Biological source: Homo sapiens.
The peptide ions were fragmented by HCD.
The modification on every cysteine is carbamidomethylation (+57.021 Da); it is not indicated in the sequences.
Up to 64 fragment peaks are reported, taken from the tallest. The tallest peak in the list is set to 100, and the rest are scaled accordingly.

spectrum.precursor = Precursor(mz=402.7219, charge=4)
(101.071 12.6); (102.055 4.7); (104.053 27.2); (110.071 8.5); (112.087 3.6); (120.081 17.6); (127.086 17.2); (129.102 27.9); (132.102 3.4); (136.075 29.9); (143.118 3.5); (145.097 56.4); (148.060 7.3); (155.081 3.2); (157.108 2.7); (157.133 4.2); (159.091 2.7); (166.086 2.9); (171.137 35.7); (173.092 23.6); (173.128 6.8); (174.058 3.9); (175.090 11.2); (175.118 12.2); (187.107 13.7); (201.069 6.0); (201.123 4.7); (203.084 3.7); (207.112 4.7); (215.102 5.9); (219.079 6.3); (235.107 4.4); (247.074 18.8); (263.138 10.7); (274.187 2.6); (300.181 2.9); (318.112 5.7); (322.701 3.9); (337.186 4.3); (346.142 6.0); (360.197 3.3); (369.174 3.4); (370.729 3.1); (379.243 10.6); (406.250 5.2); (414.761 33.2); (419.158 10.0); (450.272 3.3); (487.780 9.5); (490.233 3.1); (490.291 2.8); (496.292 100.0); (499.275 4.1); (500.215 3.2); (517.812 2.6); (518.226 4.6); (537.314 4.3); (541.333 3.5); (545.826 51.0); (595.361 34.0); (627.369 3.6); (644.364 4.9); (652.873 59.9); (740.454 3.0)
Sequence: TAMDVVYALKRQGR
Match confidence: 0.99
Next best: none in contention
Mods: none
Molecular formula: C69H118N22O20S
Precursor mass error: -1.8 ppm
Share of listed intensity explained: 77%
Taxon: Homo sapiens
Neutral mass: 1606.858 Da
Order not shown by the fragments: T1-A2, K10-R11, Q12-G13
Identified fragments: 175.118 -> y1 | 360.197 -> y3 | 322.701 -> y5++ | 379.243 -> y6++ | 414.761 -> y7++ | 496.292 -> y8++ | 545.826 -> y9++ | 595.361 -> y10++ | 652.873 -> y11++ | 173.092 -> b2 | 419.158 -> b4 | 518.226 -> b5 | 157.108 -> y1-H2O | 499.275 -> y4-NH3 | 627.369 -> y5-NH3 | 740.454 -> y6-NH3 | 370.729 -> y6-NH3++ | 406.250 -> y7-NH3++ | 487.780 -> y8-NH3++ | 537.314 -> y9-NH3++ | 644.364 -> y11-NH3++ | 155.081 -> b2-H2O | 500.215 -> b5-H2O | 145.097 -> a2 | 490.233 -> a5 | 175.090 -> int(AM-CO) | 187.107 -> int(DV-CO) | 203.084 -> int(AM) | 207.112 -> int(YA-CO) | 215.102 -> int(DV) | 219.079 -> int(MD-CO) | 235.107 -> int(YA) | 247.074 -> int(MD) | 263.138 -> int(VY) | 318.112 -> int(AMD) | 346.142 -> int(MDV) | 101.071 -> Imm-Q | 104.053 -> Imm-M | 112.087 -> Imm-R-NH3 | 136.075 -> Imm-Y